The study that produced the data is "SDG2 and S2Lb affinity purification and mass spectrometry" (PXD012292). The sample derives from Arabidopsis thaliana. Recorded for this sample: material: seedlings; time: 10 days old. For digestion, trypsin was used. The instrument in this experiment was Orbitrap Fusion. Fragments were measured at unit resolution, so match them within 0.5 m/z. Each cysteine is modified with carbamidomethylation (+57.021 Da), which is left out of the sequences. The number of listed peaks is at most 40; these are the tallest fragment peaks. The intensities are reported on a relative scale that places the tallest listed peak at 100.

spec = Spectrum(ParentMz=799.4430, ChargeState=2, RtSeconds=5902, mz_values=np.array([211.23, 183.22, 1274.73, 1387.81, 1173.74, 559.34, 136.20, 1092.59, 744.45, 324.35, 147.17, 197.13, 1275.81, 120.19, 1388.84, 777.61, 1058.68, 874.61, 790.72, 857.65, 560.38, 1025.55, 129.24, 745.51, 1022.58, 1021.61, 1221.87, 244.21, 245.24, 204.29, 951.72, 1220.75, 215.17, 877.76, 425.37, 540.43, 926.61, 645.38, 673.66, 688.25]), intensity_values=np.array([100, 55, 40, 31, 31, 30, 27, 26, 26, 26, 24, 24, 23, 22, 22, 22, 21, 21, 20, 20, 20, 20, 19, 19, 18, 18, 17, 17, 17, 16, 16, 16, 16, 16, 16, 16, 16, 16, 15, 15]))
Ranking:
  (+26)-IALTDNSIVEQALGK - 85%
Calculated monoisotopic mass: 1596.8723 Da; Precursor error: -0.5 ppm; Intensity explained: 57%; Bond coverage: 9 of 14; Source protein: Large ribosomal subunit protein uL30y (RPL7B, P60040); Observed mass: 1596.871 Da; Order not shown by the fragments: I1-A2, N6-S7, E10-L13
What each peak is: 211.23 b2+; 183.22 a2+; 1274.73 y12+; 1387.81 y13+; 1173.74 y11+; 744.45 y7+; 324.35 b3+; 147.17 y1+; 1275.81 y12+ M+1; 1388.84 y13+ M+1; 1058.68 y10+; 790.72 precursor-H2O++; 857.65 y8+; 129.24 y1-H2O+; 204.29 y2+; 425.37 b4+; 540.43 b5+; 926.61 y9-H2O+; 645.38 y6+